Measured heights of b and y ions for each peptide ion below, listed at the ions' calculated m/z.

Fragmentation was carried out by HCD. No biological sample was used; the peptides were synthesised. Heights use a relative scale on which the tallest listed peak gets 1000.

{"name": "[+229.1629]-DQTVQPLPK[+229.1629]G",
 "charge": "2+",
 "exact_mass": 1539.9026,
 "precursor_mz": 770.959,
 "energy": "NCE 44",
 "MZ": [345.197,433.297,473.256,530.350,574.303,643.434,673.372,740.487,801.430,898.483,1011.567],
 "int": [680,130,440,1000,590,80,290,120,280,20,20],
 "label": ["b1","y2","b2","y3","b3","y4","b4","y5","b5","b6","b7"]}

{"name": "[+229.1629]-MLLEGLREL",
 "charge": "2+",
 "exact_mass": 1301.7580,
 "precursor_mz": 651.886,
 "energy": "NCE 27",
 "MZ": [261.145,361.211,417.246,474.295,521.818,586.339,587.351,716.421,773.443,886.527],
 "int": [50,440,50,270,920,530,1000,780,140,140],
 "label": ["y2","b1","y3","b2","b7++","b8++","y5","b4","b5","b6"]}

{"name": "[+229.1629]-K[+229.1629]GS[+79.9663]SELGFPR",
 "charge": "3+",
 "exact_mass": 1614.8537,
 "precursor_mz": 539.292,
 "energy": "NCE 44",
 "MZ": [175.119,210.124,272.172,294.218,322.728,403.214,406.228,419.240,476.262,514.265,587.428,589.346,599.318,718.388,805.420],
 "int": [1000,50,540,150,230,30,30,120,370,100,40,500,80,90,130],
 "label": ["y1","y3++","y2","b1++","b2++","y7++","b3++","y3","y4","b5++","b1","y5","b7++","y6","y7"]}

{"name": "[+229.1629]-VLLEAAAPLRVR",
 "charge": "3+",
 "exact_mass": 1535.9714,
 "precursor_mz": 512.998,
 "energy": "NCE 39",
 "MZ": [175.119,215.648,272.190,274.187,320.716,329.239,356.235,391.753,427.272,430.288,442.323,491.793,543.373,548.335,555.407,604.877,632.403,640.425,681.937,684.449,711.462,755.486,782.500,826.524,853.537,897.561,982.579,1095.663],
 "int": [490,20,10,80,480,300,240,120,780,30,550,90,40,150,570,340,320,520,80,1000,130,580,100,280,80,80,50,10],
 "label": ["y1","y3++","y4++","y2","y5++","b1","y6++","y7++","y8++","y3","b2","y9++","y4","y10++","b3","y11++","b10++","y5","b11++","b4","y6","b5","y7","b6","y8","b7","y9","y10"]}

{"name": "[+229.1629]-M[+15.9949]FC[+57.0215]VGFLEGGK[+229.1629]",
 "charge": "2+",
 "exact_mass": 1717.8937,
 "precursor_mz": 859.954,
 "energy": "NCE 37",
 "MZ": [376.276,377.206,433.297,490.319,524.274,619.361,684.305,732.445,783.373,840.395,879.514,936.535,987.463,1035.604,1100.547,1195.634,1229.590,1342.703],
 "int": [630,250,270,1000,70,500,140,450,50,60,210,920,60,310,50,230,40,310],
 "label": ["y1","b1","y2","y3","b2","y4","b3","y5","b4","b5","y6","y7","b6","y8","b7","y9","b8","y10"]}

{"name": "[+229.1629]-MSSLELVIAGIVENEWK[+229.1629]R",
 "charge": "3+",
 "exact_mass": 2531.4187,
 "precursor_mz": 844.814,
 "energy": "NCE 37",
 "MZ": [175.119,359.732,361.211,424.253,448.243,481.274,532.377,535.275,545.796,595.330,648.359,651.872,680.383,715.901,718.456,772.443,777.401,821.978,847.499,878.520,890.485,943.041,961.542,989.554,999.583,1043.099,1086.615,1090.584,1102.638,1173.675,1179.661,1189.653,1230.697,1302.737,1343.781,1359.758,1430.795,1543.879,1642.948],
 "int": [250,190,220,50,150,350,30,180,50,120,260,70,140,210,100,280,1000,120,40,90,810,70,150,540,30,40,70,150,130,100,70,500,100,50,30,220,190,70,40],
 "label": ["y1","y3++","b1","y4++","b2","y5++","y2","b3","y6++","y7++","b4","y8++","y9++","y10++","y3","y11++","b5","y12++","y4","y13++","b6","y14++","y5","b7","y15++","y16++","y17++","y6","b8","b9","b17++","y7","b10","y8","b11","y9","y10","y11","y12"]}

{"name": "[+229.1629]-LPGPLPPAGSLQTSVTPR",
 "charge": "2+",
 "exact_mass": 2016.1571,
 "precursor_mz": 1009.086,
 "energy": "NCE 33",
 "MZ": [175.119,272.172,343.254,373.219,440.307,497.328,559.320,594.381,607.330,655.857,660.367,707.465,789.436,837.962,988.542,1045.564,1116.601,1213.654,1310.706,1520.843,1577.865,1674.917],
 "int": [10,40,1000,30,30,80,20,10,20,340,10,190,10,280,10,20,10,60,270,20,10,170],
 "label": ["y1","y2","b1","y3","b2","b3","y5","b4","y12++","y13++","y6","b5","y16++","y17++","y9","y10","y11","y12","y13","y15","y16","y17"]}

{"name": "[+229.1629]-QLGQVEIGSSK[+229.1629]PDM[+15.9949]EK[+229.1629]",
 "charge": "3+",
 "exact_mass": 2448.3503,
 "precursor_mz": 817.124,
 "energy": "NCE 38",
 "MZ": [358.229,376.276,432.720,471.313,505.318,528.334,611.349,652.354,654.865,656.393,698.381,726.892,755.461,783.434,793.469,864.433,884.504,899.509,990.030,997.588,1046.572,1054.609,1141.641,1228.673],
 "int": [1000,620,20,400,140,190,20,130,20,450,30,40,260,40,450,150,340,290,30,140,30,50,60,60],
 "label": ["b1","y1","y5++","b2","y2","b3","y6++","y3","y7++","b4","y8++","y9++","b5","y10++","b11++","y5","b6","b13++","y14++","b7","y15++","b8","b9","b10"]}

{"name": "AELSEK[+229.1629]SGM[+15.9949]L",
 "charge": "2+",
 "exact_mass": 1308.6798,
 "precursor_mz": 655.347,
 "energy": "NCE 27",
 "MZ": [201.087,279.137,314.171,423.191,498.765,555.307,589.800,780.449,887.504,909.491,974.536,996.523],
 "int": [400,440,210,230,580,1000,550,380,290,530,310,500],
 "label": ["b2","y2","b3","y4","y7++","y8++","b9++","y5","b6","y6","b7","y7"]}

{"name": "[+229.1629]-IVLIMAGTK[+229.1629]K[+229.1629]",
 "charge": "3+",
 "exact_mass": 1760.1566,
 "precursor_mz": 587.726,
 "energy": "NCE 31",
 "MZ": [343.254,367.270,376.276,417.794,442.323,446.305,481.824,547.344,555.407,603.886,660.428,668.491,693.451,709.962,733.534,799.531,870.568,891.603,927.590,962.640,1093.680,1206.764],
 "int": [470,50,210,70,270,200,220,380,260,320,490,260,120,1000,30,150,90,120,20,90,90,20],
 "label": ["b1","y2++","y1","y3++","b2","y4++","y5++","y6++","b3","y7++","y8++","b4","b9++","y9++","y2","b5","b6","y4","b7","y5","y6","y7"]}

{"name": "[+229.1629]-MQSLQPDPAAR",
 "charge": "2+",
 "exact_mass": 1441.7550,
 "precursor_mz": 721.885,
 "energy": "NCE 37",
 "MZ": [175.119,246.156,361.211,414.246,489.269,576.301,626.326,689.385,817.444,954.500,1029.524,1082.559,1268.651],
 "int": [170,20,120,1000,90,120,30,110,170,20,190,20,10],
 "label": ["y1","y2","b1","y4","b2","b3","y6","b4","b5","y9","b7","y10","b10"]}